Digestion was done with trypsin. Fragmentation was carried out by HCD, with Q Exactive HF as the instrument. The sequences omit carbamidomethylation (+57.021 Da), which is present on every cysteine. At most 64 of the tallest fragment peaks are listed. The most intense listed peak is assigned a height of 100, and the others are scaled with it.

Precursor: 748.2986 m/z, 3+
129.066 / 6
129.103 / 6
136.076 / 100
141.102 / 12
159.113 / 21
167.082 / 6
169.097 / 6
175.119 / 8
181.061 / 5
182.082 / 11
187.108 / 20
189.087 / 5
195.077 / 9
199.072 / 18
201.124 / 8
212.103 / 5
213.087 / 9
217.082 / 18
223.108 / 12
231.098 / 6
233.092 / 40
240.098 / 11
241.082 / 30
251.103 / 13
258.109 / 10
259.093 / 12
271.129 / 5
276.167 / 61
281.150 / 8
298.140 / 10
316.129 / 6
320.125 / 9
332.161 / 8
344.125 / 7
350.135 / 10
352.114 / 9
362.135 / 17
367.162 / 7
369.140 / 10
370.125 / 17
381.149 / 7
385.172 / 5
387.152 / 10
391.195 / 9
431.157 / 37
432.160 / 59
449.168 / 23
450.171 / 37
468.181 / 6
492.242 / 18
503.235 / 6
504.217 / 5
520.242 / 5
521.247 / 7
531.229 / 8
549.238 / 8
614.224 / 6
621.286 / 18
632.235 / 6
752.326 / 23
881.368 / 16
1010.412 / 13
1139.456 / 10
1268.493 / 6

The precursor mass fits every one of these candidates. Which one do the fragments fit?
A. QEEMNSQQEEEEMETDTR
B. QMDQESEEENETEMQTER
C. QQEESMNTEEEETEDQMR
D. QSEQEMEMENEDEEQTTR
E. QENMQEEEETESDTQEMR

Answer: A
b and y ions matched in the spectrum: 13 for A, 2 for B, 2 for C, 3 for D and 2 for E.

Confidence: confident, 99%
Interpreted peaks: 175.119 (y1) | 240.098 (b2-H2O) | 241.082 (b2-NH3) | 258.109 (b2) | 276.167 (y2) | 369.140 (b3-H2O) | 370.125 (b3-NH3) | 387.152 (b3) | 391.195 (y3) | 492.242 (y4) | 614.224 (b5-H2O) | 621.286 (y5) | 632.235 (b5) | 752.326 (y6) | 881.368 (y7) | 1010.412 (y8) | 1139.456 (y9) | 1268.493 (y10)